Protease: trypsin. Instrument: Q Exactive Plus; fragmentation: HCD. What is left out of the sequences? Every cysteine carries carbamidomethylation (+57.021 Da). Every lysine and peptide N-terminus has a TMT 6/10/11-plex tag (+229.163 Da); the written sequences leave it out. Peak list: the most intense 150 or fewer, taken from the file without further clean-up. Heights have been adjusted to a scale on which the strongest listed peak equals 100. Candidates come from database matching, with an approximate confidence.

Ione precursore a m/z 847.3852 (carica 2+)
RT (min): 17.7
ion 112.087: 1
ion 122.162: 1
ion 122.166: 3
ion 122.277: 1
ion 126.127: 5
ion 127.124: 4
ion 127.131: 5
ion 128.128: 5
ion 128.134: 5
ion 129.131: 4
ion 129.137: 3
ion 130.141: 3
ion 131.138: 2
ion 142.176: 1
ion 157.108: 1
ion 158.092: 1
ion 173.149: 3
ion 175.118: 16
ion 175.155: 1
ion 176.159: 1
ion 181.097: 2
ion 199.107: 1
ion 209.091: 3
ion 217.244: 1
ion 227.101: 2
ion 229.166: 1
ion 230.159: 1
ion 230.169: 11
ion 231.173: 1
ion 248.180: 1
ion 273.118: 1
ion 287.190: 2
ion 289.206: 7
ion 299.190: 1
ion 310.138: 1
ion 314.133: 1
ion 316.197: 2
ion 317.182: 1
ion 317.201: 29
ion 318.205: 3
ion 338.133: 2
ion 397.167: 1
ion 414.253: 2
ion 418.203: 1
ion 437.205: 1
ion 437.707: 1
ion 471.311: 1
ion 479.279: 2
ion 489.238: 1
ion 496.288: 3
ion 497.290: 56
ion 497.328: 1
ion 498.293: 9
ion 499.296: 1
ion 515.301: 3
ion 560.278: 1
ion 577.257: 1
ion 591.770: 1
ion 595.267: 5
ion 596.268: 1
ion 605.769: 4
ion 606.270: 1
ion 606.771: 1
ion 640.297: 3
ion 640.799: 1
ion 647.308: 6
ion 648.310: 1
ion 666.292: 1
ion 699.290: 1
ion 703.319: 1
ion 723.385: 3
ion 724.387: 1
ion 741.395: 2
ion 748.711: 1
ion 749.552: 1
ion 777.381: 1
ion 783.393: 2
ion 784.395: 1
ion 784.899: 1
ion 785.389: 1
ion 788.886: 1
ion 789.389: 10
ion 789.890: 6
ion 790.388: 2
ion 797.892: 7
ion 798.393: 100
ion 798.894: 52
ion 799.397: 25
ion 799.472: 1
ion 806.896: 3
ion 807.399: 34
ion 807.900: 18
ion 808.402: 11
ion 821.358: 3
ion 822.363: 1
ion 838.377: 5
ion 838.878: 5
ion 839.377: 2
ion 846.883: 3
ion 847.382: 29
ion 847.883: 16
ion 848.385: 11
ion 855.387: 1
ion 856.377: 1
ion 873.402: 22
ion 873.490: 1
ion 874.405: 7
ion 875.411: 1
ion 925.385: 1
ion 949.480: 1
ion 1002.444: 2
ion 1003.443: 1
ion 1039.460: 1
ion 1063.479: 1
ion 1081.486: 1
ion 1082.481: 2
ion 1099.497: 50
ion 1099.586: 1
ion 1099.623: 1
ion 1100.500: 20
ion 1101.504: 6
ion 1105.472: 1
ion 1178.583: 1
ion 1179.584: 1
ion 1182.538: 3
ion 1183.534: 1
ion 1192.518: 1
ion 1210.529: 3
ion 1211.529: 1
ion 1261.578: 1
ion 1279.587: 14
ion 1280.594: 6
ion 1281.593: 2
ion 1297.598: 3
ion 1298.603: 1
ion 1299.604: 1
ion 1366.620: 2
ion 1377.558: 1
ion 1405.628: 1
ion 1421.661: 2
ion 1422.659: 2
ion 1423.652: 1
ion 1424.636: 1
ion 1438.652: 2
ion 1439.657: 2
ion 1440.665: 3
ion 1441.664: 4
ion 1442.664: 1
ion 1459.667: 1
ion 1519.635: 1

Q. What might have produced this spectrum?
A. SPT[Phospho]PEPESAAQDR [confident, 99%]

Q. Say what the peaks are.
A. R-NH3 immonium (112.087), reporter ion (126.127), reporter ion (127.124), reporter ion (127.131), reporter ion (128.128), reporter ion (128.134), reporter ion (129.131), reporter ion (129.137), reporter ion (130.141), reporter ion (131.138), y1-H2O (157.108), y1-NH3 (158.092), y1 (175.118), PE-CO internal (199.107), PE-H2O internal (209.091), PE internal (227.101), cleaved tag (230.169), cleaved tag 13C (231.173), y2-NH3 (273.118), a1 (289.206), PES internal (314.133), b1 (317.201), b1 13C (318.205), b2 (414.253), y3 (418.203), y8++ (437.205), y8++ 13C (437.707), y4 (489.238), b3-H3PO4 (497.290), b3-H3PO4 13C (498.293), b3-H3PO4 13C2 (499.296), y5 (560.278), b3-H2O (577.257), y11-H3PO4++ (591.770), b3 (595.267), b3 13C (596.268), y12-H3PO4++ (640.297), y12-H3PO4++ 13C (640.799), y6 (647.308), y6 13C (648.310), b5-H3PO4 (723.385), b5-H3PO4 13C (724.387), prec-H3PO4++ (798.393), prec-H3PO4++ 13C (798.894), prec-H3PO4++ 13C2 (799.397), b5 (821.358), b5 13C (822.363), prec-H2O++ (838.377), prec-H2O++ 13C (838.878), prec-H2O++ 13C2 (839.377), prec++ (847.382), prec++ 13C (847.883), prec++ 13C2 (848.385), y8-H2O (855.387), y8-NH3 (856.377), y8 (873.402), y8 13C (874.405), y8 13C2 (875.411), b7-H3PO4 (949.480), y9 (1002.444), y9 13C (1003.443), y10-H2O (1081.486), y10-NH3 (1082.481), y10 (1099.497), y10 13C (1100.500), y10 13C2 (1101.504), b10-H3PO4 (1178.583), b10-H3PO4 13C (1179.584), y11-H3PO4 (1182.538), y11-H3PO4 13C (1183.534), y12-H3PO4 (1279.587), y12-H3PO4 13C (1280.594), y12-H3PO4 13C2 (1281.593), y12 (1377.558), b12-H3PO4 (1421.661), b12-H3PO4 13C (1422.659), b12-H3PO4 13C2 (1423.652), b12 (1519.635)